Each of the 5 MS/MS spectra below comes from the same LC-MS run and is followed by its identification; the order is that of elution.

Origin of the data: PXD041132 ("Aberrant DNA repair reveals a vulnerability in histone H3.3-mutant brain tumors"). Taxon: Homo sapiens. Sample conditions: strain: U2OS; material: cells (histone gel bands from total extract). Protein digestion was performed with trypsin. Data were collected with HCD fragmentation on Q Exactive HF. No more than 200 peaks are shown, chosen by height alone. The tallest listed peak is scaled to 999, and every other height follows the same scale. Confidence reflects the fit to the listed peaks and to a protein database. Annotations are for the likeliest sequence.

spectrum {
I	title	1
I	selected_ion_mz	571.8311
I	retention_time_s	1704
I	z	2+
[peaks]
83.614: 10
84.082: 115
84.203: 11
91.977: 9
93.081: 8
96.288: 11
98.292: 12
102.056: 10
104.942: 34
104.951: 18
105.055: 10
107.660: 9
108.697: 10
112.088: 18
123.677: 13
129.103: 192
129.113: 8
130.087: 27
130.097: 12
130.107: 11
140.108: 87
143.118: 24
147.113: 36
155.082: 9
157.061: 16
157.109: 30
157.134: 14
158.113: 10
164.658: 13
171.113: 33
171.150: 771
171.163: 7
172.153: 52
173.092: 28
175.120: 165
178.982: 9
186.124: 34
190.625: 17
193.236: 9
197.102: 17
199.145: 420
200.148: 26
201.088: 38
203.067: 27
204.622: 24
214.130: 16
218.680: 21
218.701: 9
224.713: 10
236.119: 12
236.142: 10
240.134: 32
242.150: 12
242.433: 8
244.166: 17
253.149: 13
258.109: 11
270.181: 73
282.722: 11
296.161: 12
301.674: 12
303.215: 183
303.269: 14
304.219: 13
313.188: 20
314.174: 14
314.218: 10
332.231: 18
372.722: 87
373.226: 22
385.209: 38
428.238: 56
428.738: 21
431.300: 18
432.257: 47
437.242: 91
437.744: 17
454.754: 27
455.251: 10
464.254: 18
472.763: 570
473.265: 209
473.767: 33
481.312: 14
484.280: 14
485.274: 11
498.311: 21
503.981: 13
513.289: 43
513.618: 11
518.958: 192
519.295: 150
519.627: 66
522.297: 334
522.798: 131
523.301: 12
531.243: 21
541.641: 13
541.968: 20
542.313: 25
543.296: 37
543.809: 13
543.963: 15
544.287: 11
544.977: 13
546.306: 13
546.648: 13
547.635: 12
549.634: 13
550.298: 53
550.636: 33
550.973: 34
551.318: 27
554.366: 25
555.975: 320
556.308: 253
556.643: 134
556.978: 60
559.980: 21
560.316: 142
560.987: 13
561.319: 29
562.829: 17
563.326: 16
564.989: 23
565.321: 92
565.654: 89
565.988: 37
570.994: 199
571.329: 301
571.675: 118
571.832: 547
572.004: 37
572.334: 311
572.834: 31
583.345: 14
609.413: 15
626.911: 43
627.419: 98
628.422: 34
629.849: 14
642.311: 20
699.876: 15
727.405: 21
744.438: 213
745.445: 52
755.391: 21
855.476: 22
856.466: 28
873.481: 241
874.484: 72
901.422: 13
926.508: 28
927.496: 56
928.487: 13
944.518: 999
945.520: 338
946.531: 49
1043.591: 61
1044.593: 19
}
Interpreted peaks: {"175.120": "y1 +R", "303.215": "y2 +K", "432.257": "y3 +E", "560.316": "y4 +Q", "744.438": "y5 +K[Propionyl]", "372.722": "y5²⁺", "873.481": "y6 +E", "437.242": "y6²⁺", "944.518": "y7 +A", "472.763": "y7²⁺", "1043.591": "y8 +V", "522.297": "y8²⁺", "199.145": "b2 +VV", "270.181": "b3 +A", "583.345": "b5 +EK[Propionyl]", "157.109": "y1-H2O", "543.296": "y4-NH3", "727.405": "y5-NH3", "855.476": "y6-H2O", "428.238": "y6-H2O²⁺", "926.508": "y7-H2O", "927.496": "y7-NH3", "464.254": "y7-NH3²⁺", "513.289": "y8-H2O²⁺", "171.150": "a2", "562.829": "prec-H2O²⁺", "571.832": "prec²⁺", "143.118": "int(VA-CO)", "171.113": "int(VA)", "173.092": "int(AE-CO)", "201.088": "int(AE)", "258.109": "int(QE)", "296.161": "int(EK[Propionyl]-H2O)", "313.188": "int(K[Propionyl]Q)", "314.174": "int(EK[Propionyl])", "385.209": "int(AEK[Propionyl])", "484.280": "int(VAEK[Propionyl])", "84.082": "K-NH3 immonium", "102.056": "E immonium", "112.088": "R-NH3 immonium", "129.113": "R immonium", "158.113": "y1-H2O isotope", "172.153": "a2 isotope", "200.148": "b2 isotope", "304.219": "y2 isotope", "373.226": "y5²⁺ isotope", "428.738": "y6-H2O²⁺ isotope", "437.744": "y6²⁺ isotope", "473.265": "y7²⁺ isotope", "473.767": "y7²⁺ 2nd isotope", "522.798": "y8²⁺ isotope", "523.301": "y8²⁺ 2nd isotope", "561.319": "y4 isotope", "563.326": "prec-H2O²⁺ isotope", "572.334": "prec²⁺ isotope", "572.834": "prec²⁺ 2nd isotope", "745.445": "y5 isotope", "874.484": "y6 isotope", "945.520": "y7 isotope", "946.531": "y7 2nd isotope", "1044.593": "y8 isotope"}
First choice: VVAEK[Propionyl]QEKR
Certainty: 0.90
Calculated mass: 1141.6455 Da
Backbone bonds with an ion: 8 of 8
From protein: Putative RNA-binding protein Luc7-like 2 (LUC7L2, Q9Y383)

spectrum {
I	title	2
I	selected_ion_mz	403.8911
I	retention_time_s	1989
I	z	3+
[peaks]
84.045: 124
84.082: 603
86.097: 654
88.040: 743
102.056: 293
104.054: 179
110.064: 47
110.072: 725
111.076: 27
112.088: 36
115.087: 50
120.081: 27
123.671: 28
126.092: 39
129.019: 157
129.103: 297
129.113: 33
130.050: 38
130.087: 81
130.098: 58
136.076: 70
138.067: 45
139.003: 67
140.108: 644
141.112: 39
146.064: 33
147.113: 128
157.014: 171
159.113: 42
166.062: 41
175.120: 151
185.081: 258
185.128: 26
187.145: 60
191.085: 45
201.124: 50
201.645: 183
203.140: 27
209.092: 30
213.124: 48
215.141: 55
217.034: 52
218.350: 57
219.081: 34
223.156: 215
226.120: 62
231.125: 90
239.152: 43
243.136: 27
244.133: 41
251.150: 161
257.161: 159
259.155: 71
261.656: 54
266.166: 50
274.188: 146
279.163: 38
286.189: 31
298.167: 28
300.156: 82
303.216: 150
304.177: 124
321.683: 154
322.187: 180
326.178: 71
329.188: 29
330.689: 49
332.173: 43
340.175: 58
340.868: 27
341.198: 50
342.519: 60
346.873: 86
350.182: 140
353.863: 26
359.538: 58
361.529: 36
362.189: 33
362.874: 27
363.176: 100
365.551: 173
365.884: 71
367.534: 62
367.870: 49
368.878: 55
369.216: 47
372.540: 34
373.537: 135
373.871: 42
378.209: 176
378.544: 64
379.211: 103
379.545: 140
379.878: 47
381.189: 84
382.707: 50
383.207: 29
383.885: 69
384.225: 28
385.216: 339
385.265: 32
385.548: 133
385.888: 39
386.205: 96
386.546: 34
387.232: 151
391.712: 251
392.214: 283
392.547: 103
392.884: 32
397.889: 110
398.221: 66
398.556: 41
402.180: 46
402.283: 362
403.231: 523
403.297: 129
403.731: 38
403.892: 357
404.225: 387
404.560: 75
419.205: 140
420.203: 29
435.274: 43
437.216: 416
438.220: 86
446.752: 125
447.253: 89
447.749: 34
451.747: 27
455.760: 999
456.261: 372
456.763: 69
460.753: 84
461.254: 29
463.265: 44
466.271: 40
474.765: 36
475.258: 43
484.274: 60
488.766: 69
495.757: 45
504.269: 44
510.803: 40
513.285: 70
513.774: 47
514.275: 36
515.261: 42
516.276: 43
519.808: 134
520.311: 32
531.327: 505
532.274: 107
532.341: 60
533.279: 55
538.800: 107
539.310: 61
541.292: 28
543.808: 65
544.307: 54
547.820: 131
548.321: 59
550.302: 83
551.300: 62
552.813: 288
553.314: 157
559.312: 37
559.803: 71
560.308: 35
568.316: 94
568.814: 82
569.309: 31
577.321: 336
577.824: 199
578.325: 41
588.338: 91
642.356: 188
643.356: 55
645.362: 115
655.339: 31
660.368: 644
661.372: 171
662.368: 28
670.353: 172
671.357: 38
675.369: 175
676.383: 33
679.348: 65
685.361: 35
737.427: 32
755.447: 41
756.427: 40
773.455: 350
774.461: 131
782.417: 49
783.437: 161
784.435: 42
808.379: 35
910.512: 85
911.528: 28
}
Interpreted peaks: {"147.113": "y1 +K", "303.216": "y2 +R", "402.283": "y3 +V", "201.645": "y3²⁺", "531.327": "y4 +E", "266.166": "y4²⁺", "660.368": "y5 +E", "330.689": "y5²⁺", "773.455": "y6 +I", "387.232": "y6²⁺", "910.512": "y7 +H", "455.760": "y7²⁺", "304.177": "y7³⁺", "547.820": "y8²⁺ +K[Propionyl]", "365.551": "y8³⁺", "300.156": "b2 +DK[Propionyl]", "437.216": "b3 +H", "550.302": "b4 +I", "679.348": "b5 +E", "340.175": "b5²⁺", "808.379": "b6 +E", "129.103": "y1-H2O", "130.087": "y1-NH3", "286.189": "y2-NH3", "257.161": "y4-H2O²⁺", "642.356": "y5-H2O", "321.683": "y5-H2O²⁺", "755.447": "y6-H2O", "756.427": "y6-NH3", "446.752": "y7-H2O²⁺", "539.310": "y8-NH3²⁺", "419.205": "b3-H2O", "88.040": "a1", "397.889": "prec-H2O³⁺", "403.892": "prec³⁺", "215.141": "int(IE-CO)", "223.156": "int(HI-CO)", "243.136": "int(IE)", "251.150": "int(HI)", "322.187": "int(K[Propionyl]H)", "435.274": "int(K[Propionyl]HI)", "84.045": "E-H2O immonium", "84.082": "K-NH3 immonium", "86.097": "L/I immonium", "102.056": "E immonium", "110.072": "H immonium", "112.088": "R-NH3 immonium", "129.113": "R immonium", "111.076": "H immonium isotope", "365.884": "y8³⁺ isotope", "398.221": "prec-H2O³⁺ isotope", "398.556": "prec-H2O³⁺ 2nd isotope", "404.225": "prec³⁺ isotope", "404.560": "prec³⁺ 2nd isotope", "438.220": "b3 isotope", "447.253": "y7-H2O²⁺ isotope", "456.261": "y7²⁺ isotope", "456.763": "y7²⁺ 2nd isotope", "548.321": "y8²⁺ isotope", "551.300": "b4 isotope", "643.356": "y5-H2O isotope", "661.372": "y5 isotope", "774.461": "y6 isotope"}
First choice: DK[Propionyl]HIEEVRK
Certainty: 0.85
Calculated mass: 1208.6513 Da
Backbone bonds with an ion: 8 of 8
From protein: Stathmin (STMN1, P16949)

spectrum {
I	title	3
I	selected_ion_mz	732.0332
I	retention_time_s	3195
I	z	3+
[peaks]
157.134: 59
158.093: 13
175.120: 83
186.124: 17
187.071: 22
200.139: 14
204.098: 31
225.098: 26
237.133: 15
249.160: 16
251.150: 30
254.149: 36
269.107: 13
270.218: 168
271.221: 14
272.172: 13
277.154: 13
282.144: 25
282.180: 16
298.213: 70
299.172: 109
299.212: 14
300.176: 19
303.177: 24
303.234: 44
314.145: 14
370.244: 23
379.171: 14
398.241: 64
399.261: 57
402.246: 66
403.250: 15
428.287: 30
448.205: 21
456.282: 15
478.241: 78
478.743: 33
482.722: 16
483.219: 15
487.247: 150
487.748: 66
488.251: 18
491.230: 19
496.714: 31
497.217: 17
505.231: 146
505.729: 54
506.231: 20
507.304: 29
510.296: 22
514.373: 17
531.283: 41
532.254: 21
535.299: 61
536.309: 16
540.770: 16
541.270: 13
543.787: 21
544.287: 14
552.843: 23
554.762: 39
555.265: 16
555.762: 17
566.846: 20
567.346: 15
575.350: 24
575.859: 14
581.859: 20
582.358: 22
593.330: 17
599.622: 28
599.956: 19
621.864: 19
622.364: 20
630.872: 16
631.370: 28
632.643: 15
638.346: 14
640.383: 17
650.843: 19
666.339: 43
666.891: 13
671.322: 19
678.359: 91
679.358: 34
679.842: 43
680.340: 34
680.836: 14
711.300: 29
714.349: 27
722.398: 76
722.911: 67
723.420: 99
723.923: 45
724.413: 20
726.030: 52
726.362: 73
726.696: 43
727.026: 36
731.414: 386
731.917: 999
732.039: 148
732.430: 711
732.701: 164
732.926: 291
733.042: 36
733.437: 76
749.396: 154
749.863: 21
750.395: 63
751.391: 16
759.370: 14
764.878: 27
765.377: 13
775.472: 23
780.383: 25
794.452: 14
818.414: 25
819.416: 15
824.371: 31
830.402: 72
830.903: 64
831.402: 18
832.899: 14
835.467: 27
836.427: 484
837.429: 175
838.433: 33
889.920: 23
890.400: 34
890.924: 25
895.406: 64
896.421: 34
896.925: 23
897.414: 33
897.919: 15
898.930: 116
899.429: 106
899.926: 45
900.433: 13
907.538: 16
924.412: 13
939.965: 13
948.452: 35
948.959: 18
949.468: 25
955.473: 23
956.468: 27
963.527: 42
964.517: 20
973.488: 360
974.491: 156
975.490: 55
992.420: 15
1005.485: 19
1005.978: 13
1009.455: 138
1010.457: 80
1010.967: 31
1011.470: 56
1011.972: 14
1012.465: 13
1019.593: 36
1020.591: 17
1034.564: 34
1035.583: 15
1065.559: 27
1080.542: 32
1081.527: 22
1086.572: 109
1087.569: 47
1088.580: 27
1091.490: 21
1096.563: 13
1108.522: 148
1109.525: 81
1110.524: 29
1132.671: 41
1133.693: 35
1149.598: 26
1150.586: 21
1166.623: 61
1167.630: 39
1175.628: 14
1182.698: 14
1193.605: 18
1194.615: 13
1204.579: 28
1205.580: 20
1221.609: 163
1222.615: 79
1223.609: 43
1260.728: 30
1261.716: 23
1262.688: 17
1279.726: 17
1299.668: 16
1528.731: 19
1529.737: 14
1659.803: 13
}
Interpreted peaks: {"175.120": "y1 +R", "303.177": "y3 +GA", "402.246": "y4 +V", "531.283": "y5 +E", "678.359": "y6 +F", "749.396": "y7 +A", "836.427": "y8 +S", "973.488": "y9 +H", "487.247": "y9²⁺", "1086.572": "y10 +L", "543.787": "y10²⁺", "593.330": "y11²⁺ +V", "1299.668": "y12 +N", "764.878": "y14²⁺ +ND", "1659.803": "y15 +M", "830.402": "y15²⁺", "898.930": "y16²⁺ +H", "599.622": "y16³⁺", "948.452": "y17²⁺ +V", "632.643": "y17³⁺", "1005.485": "y18²⁺ +N", "299.172": "b2 +K[Propionyl]N", "398.241": "b3 +V", "535.299": "b4 +H", "666.339": "b5 +M", "780.383": "b6 +N", "895.406": "b7 +D", "448.205": "b7²⁺", "1009.455": "b8 +N", "505.231": "b8²⁺", "1108.522": "b9 +V", "554.762": "b9²⁺", "1221.609": "b10 +L", "679.842": "b11²⁺ +H", "158.093": "y1-NH3", "818.414": "y8-H2O", "955.473": "y9-H2O", "956.468": "y9-NH3", "478.241": "y9-H2O²⁺", "889.920": "y16-H2O²⁺", "282.144": "b2-NH3", "992.420": "b8-NH3", "496.714": "b8-NH3²⁺", "1091.490": "b9-NH3", "1204.579": "b10-NH3", "671.322": "b11-NH3²⁺", "714.349": "b12-H2O²⁺", "749.863": "b13-H2O²⁺", "157.134": "a1", "370.244": "a3", "507.304": "a4", "638.346": "a5", "1193.605": "a10", "726.030": "prec-H2O³⁺", "225.098": "int(HS)", "237.133": "int(VH)", "251.150": "int(LH)", "269.107": "int(HM)", "300.176": "b2 isotope", "403.250": "y4 isotope", "478.743": "y9-H2O²⁺ isotope", "487.748": "y9²⁺ isotope", "488.251": "y9²⁺ 2nd isotope", "497.217": "b8-NH3²⁺ isotope", "505.729": "b8²⁺ isotope", "506.231": "b8²⁺ 2nd isotope", "544.287": "y10²⁺ isotope", "555.265": "b9²⁺ isotope", "555.762": "b9²⁺ 2nd isotope", "599.956": "y16³⁺ isotope", "679.358": "y6 isotope", "680.340": "b11²⁺ isotope", "680.836": "b11²⁺ 2nd isotope", "726.362": "prec-H2O³⁺ isotope", "726.696": "prec-H2O³⁺ 2nd isotope", "727.026": "prec-H2O³⁺ 3rd isotope", "750.395": "y7 isotope", "765.377": "y14²⁺ isotope", "819.416": "y8-H2O isotope", "830.903": "y15²⁺ isotope", "831.402": "y15²⁺ 2nd isotope", "837.429": "y8 isotope", "838.433": "y8 2nd isotope", "899.429": "y16²⁺ isotope", "899.926": "y16²⁺ 2nd isotope", "900.433": "y16²⁺ 3rd isotope", "948.959": "y17²⁺ isotope", "949.468": "y17²⁺ 2nd isotope", "974.491": "y9 isotope", "975.490": "y9 2nd isotope", "1005.978": "y18²⁺ isotope", "1010.457": "b8 isotope", "1011.470": "b8 2nd isotope", "1012.465": "b8 3rd isotope", "1087.569": "y10 isotope", "1088.580": "y10 2nd isotope", "1109.525": "b9 isotope", "1110.524": "b9 2nd isotope", "1194.615": "a10 isotope", "1205.580": "b10-NH3 isotope", "1222.615": "b10 isotope", "1223.609": "b10 2nd isotope"}
First choice: K[Propionyl]NVHMNDNVLHSAFEVGAR
Certainty: 0.85
Competing matches: [Propionyl]-KNVHMNDNVLHSAFEVGAR - 0.05
Calculated mass: 2193.0749 Da
Backbone bonds with an ion: 17 of 18
From protein: GDP-L-fucose synthase (GFUS, Q13630)

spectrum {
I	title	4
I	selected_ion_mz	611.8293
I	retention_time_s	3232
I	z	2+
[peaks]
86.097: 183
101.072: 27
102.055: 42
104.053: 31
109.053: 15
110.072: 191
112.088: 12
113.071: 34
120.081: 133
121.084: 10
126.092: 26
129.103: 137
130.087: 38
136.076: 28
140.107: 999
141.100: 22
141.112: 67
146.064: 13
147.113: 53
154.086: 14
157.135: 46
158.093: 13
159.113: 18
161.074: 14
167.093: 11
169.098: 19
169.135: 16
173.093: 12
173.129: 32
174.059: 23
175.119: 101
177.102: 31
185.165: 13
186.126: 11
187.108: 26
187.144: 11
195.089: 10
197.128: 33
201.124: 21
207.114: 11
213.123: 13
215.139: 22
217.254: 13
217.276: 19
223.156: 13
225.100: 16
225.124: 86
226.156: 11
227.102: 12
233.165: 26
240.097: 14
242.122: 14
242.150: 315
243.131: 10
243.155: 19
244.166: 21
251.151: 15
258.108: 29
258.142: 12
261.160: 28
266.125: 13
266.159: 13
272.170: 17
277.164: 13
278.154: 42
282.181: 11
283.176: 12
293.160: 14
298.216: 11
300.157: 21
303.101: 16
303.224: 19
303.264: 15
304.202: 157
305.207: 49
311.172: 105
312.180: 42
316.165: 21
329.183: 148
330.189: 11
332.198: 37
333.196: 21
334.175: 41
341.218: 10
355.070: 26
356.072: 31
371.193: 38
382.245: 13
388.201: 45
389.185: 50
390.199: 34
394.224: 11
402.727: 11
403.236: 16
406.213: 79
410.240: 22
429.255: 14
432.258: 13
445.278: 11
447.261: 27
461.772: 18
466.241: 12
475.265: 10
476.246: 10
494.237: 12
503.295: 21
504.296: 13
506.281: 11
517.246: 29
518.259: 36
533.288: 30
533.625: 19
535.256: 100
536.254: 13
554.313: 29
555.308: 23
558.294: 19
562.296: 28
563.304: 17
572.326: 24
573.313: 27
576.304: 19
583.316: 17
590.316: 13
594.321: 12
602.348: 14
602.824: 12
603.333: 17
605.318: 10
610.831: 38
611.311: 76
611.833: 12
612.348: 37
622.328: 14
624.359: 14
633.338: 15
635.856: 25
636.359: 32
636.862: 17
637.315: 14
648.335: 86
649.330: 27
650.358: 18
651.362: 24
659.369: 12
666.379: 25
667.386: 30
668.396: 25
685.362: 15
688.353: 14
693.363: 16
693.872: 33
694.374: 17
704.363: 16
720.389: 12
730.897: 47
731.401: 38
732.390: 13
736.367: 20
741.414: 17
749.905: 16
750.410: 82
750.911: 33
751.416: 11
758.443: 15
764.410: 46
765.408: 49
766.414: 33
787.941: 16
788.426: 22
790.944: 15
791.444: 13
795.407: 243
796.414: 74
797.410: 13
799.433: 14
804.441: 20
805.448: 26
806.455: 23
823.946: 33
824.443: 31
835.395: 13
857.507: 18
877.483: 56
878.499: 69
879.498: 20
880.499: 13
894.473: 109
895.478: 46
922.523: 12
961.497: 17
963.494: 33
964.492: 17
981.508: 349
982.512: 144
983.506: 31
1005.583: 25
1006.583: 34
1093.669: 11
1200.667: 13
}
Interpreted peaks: {"147.113": "y1 +K", "278.154": "y2 +M", "406.213": "y3 +Q", "535.256": "y4 +E", "648.335": "y5 +L", "795.407": "y6 +F", "894.473": "y7 +V", "981.508": "y8 +S", "583.316": "y9²⁺ +K[Propionyl]", "242.150": "b2 +GK[Propionyl]", "329.183": "b3 +S", "129.103": "y1-H2O", "130.087": "y1-NH3", "388.201": "y3-H2O", "389.185": "y3-NH3", "517.246": "y4-H2O", "963.494": "y8-H2O", "225.124": "b2-NH3", "311.172": "b3-H2O", "410.240": "b4-H2O", "558.294": "b5-NH3", "799.433": "b7-H2O", "602.824": "prec-H2O²⁺", "611.833": "prec²⁺", "316.165": "int(SVF-H2O)", "334.175": "int(SVF)", "371.193": "int(LEQ)", "390.199": "int(FLE)", "447.261": "int(SVFL)", "518.259": "int(FLEQ)", "86.097": "L/I immonium", "101.072": "Q immonium", "102.055": "E immonium", "104.053": "M immonium", "120.081": "F immonium", "121.084": "F immonium isotope", "243.155": "b2 isotope", "330.189": "b3 isotope", "796.414": "y6 isotope", "895.478": "y7 isotope", "964.492": "y8-H2O isotope", "982.512": "y8 isotope"}
First choice: GK[Propionyl]SVFLEQMK
Certainty: 0.90
Calculated mass: 1221.6427 Da
Backbone bonds with an ion: 9 of 9
From protein: eIF5-mimic protein 2 (BZW1, Q7L1Q6)

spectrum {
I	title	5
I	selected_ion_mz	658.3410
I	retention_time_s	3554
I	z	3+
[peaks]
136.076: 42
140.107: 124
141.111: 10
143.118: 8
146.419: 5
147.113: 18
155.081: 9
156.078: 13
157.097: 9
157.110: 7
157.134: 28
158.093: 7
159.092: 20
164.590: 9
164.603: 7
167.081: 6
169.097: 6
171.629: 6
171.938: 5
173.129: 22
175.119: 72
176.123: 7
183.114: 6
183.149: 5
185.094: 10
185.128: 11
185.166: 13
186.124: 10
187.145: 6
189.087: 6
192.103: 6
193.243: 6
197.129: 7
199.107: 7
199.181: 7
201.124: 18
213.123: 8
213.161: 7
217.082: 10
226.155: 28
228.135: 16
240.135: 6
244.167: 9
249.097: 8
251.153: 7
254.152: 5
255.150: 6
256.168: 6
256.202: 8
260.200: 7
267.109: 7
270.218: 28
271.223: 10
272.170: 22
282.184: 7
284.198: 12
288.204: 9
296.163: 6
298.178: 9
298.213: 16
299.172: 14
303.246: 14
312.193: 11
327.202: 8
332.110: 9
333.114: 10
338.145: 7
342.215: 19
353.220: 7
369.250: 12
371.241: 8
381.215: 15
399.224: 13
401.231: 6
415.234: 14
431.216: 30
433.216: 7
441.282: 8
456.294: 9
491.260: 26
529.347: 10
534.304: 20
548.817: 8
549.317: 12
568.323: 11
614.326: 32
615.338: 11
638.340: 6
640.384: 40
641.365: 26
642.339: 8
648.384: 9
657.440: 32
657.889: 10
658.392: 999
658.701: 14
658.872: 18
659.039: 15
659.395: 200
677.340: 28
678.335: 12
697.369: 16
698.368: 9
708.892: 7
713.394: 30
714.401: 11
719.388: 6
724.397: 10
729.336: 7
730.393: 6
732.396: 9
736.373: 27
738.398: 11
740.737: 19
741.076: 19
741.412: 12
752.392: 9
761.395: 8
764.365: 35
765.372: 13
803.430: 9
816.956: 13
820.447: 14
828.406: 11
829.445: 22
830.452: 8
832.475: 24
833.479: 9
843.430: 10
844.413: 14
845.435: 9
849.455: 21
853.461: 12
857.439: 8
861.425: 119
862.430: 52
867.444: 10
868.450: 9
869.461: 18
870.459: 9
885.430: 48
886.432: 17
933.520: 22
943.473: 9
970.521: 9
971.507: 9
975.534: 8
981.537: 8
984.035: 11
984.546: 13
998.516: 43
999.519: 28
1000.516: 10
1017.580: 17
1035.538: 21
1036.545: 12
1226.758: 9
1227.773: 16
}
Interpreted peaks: {"175.119": "y1 +R", "491.260": "y5", "677.340": "y6 +W", "764.365": "y7 +S", "861.425": "y8 +P", "431.216": "y8²⁺", "568.323": "b4", "697.369": "b5 +E", "828.406": "b6 +M", "885.430": "b7 +G", "998.516": "b8 +I", "157.110": "y1-H2O", "158.093": "y1-NH3", "857.439": "a7", "970.521": "a8", "284.198": "int(GII)", "298.178": "int(IPS)", "159.092": "W immonium", "176.123": "y1 isotope", "698.368": "b5 isotope", "765.372": "y7 isotope", "862.430": "y8 isotope", "886.432": "b7 isotope", "999.519": "b8 isotope", "1000.516": "b8 2nd isotope"}
First choice: FVHK[Propionyl]EMGIIPSWGGTTR at M+1
Certainty: 0.90
Calculated mass: 1971.0037 Da
Backbone bonds with an ion: 10 of 16
From protein: Ethylmalonyl-CoA decarboxylase (ECHDC1, Q9NTX5)